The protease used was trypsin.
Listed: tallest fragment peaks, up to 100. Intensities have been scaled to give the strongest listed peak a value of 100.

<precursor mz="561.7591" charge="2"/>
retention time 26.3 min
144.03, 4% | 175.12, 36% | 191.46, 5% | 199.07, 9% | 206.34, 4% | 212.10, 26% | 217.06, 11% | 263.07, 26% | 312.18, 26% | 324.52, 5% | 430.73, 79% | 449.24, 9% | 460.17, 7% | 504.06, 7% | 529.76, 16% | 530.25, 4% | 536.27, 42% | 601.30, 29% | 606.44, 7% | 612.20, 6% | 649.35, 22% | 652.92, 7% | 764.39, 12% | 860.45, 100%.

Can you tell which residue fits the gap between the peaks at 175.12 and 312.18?
The gap equals 137.06 and corresponds to histidine (H), which has a residue mass of 137.06.

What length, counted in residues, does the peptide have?
It has 9 residues.

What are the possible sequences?
M[Oxidation]DPNLSHHR
Conf.: 0.99

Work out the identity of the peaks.
y1 = 175.12; y2 = 312.18; y3 = 449.24; y4 = 536.27; y5 = 649.35; y7 = 860.45; y7(2+) = 430.73; b2 = 263.07; b2-CH4SO = 199.07; precursor-CH4SO(2+) = 529.76; internal-PN = 212.10

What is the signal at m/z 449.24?
Identity of m/z 449.24: y3 - the last 3 residues (HHR), charge 1+.